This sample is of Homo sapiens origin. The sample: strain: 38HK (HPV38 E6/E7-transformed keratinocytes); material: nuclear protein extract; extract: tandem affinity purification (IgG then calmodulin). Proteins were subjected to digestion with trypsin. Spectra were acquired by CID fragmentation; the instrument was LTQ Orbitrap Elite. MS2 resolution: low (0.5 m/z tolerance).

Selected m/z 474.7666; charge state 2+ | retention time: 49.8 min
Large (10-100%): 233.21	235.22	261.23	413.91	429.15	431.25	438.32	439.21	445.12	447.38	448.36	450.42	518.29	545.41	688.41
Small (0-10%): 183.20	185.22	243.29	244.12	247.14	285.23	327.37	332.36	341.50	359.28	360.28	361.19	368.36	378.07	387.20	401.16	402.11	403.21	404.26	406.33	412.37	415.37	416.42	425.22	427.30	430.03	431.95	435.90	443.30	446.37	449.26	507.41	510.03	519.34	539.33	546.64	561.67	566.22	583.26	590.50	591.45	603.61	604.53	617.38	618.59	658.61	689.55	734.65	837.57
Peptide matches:
1. FIAVSAANR, probability 0.99
Modified residues: none
Theoretical neutral mass: 947.5189 Da
Bonds covered: 4 of 8
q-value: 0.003
Protein match: Myosin light chain kinase 2, skeletal/cardiac muscle (MYLK2, Q9H1R3)
Species: Homo sapiens
Neutral mass: 947.519 Da
Peptide ends: one end was not made by the enzyme
Interpreted peaks:
  431.25 y_4+
  518.29 y_5+ or b_5+
  261.23 b_2+
  688.41 y_7+
  233.21 a_2+
  332.36 b_3+
  360.28 y_3+
  243.29 b_2-H2O+
  689.55 y_7+ isotope
  617.38 y_6+